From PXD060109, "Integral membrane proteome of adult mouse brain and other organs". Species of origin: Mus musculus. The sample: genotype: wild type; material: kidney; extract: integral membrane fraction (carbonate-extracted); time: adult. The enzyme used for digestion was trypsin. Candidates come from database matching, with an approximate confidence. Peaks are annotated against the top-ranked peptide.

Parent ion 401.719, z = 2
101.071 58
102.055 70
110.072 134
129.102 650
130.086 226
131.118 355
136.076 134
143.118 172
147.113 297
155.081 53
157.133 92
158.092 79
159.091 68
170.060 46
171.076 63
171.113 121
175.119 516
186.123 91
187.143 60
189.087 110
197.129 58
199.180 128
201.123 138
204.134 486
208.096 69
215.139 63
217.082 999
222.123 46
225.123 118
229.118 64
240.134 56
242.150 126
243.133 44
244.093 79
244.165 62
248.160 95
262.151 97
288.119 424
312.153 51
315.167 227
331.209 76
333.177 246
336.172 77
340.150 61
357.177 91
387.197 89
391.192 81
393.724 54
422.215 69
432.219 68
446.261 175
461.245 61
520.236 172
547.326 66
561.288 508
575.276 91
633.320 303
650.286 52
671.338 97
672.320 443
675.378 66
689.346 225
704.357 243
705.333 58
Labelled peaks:
- 147.113: y1
- 204.134: y2
- 333.177: y3
- 446.261: y4
- 561.288: y5
- 689.346: y6
- 242.150: b2
- 357.177: b3
- 129.102: y1-H2O
- 130.086: y1-NH3
- 186.123: y2-H2O
- 315.167: y3-H2O
- 671.338: y6-H2O
- 672.320: y6-NH3
- 336.172: y6-H2O^2+
- 225.123: b2-NH3
- 340.150: b3-NH3
- 101.071: imm Q
- 102.055: imm E
Rank 1: LQDIEGK
Assignment confidence: 99%
Chemical formula: C34H59N9O13
Bonds covered: 6 of 6
Protein match: Cytochrome P450 20A1 (Cyp20a1, Q8BKE6)
Residues: 346-352
Order not shown by the fragments: none